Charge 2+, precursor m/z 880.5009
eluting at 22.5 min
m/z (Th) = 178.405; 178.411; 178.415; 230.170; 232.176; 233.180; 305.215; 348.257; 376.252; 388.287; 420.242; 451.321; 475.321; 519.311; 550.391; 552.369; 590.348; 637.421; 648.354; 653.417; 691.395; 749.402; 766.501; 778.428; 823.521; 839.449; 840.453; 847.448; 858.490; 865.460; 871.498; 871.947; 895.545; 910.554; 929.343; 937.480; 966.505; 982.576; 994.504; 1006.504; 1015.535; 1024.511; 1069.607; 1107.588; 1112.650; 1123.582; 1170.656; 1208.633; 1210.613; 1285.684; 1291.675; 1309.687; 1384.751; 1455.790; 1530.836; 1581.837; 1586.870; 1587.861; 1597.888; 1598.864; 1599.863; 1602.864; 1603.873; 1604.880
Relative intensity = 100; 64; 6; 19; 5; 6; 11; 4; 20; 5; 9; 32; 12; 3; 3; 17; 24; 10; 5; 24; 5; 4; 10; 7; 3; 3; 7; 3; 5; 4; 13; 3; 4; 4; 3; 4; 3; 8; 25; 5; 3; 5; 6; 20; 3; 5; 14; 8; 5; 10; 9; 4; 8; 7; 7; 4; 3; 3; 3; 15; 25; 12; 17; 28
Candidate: [TMTpro]-DVETTSSVSVK[TMTpro] (firm)
Modified residues: a TMTpro tag on the N-terminus and a TMTpro tag on K11; Theoretical neutral mass: 1758.9860 Da; Error: +0.7 ppm; Cleavages seen: 10 of 10; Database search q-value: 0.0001; Protein match: BRCA1-A complex subunit RAP80 (UIMC1, Q96RL1); Position in protein: 21-31; Protein's organism: Homo sapiens; Observed mass: 1758.987 Da
Assignments: 305.215 tag ion | 420.242 b1 | 451.321 y1 | 519.311 b2 | 550.391 y2 | 637.421 y3 | 648.354 b3 | 749.402 b4 | 823.521 y5 | 871.498 parent-H2O++ | 910.554 y6 | 937.480 b6 | 1006.504 b7-H2O | 1024.511 b7 | 1112.650 y8 | 1123.582 b8 | 1210.613 b9 | 1291.675 b10-H2O | 1309.687 b10

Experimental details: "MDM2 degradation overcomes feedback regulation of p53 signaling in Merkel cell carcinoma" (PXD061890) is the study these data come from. Organism of origin: Homo sapiens. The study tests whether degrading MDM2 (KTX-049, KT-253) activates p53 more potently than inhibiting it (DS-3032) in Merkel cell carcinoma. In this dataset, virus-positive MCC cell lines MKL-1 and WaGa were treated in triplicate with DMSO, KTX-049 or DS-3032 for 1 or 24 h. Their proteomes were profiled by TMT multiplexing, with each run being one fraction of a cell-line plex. The digesting enzyme was trypsin. Precursors were fragmented using HCD; instrument: Orbitrap Fusion Lumos.